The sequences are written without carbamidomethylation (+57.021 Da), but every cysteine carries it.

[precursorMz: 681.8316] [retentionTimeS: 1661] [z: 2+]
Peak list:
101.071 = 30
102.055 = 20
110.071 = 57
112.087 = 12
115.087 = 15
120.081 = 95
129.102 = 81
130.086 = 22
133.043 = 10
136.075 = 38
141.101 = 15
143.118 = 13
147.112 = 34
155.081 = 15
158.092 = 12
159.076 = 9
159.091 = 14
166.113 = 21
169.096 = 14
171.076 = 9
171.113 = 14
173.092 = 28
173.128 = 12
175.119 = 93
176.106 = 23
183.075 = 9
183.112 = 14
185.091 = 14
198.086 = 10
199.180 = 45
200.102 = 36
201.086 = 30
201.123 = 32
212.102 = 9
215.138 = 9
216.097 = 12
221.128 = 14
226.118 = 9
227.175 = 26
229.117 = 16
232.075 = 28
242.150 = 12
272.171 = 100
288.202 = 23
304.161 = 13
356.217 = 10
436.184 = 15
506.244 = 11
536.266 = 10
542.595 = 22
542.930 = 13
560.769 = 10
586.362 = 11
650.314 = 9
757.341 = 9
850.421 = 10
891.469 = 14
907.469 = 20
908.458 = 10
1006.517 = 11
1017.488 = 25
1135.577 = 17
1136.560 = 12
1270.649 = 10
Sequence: AESGPASLTICEK
Match confidence: 0.90
Modifications: only the fixed ones | Calculated mass: 1361.6497 Da | Share of listed intensity explained: 19% | Backbone bonds with an ion: 5 of 12 | Taxon: Homo sapiens | Measured neutral mass: 1361.649 Da | Order taken from the database: A1-E2, S3-A6, S7-L8, T9-I10, C11-E12
Annotated peaks:
- immonium E, 102.055
- y1-H2O, 129.102
- y1-NH3, 130.086
- immonium C(cam), 133.043
- y1, 147.112
- a2, 173.092
- b2-H2O, 183.075
- b2, 201.086
- y3, 436.184
- y5, 650.314
- y7, 850.421

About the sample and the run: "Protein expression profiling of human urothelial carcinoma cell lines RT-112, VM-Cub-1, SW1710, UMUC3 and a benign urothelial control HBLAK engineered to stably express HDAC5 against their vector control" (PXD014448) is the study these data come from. The sample was obtained from Homo sapiens. Recorded for this sample: strain: VM-CUB-1; material: cultured cells; genotype: empty vector control; health: urothelial carcinoma; medium: DMEM GlutaMAX with 10% fetal calf serum. The enzyme used for digestion was trypsin. Data were collected with HCD fragmentation on Q Exactive.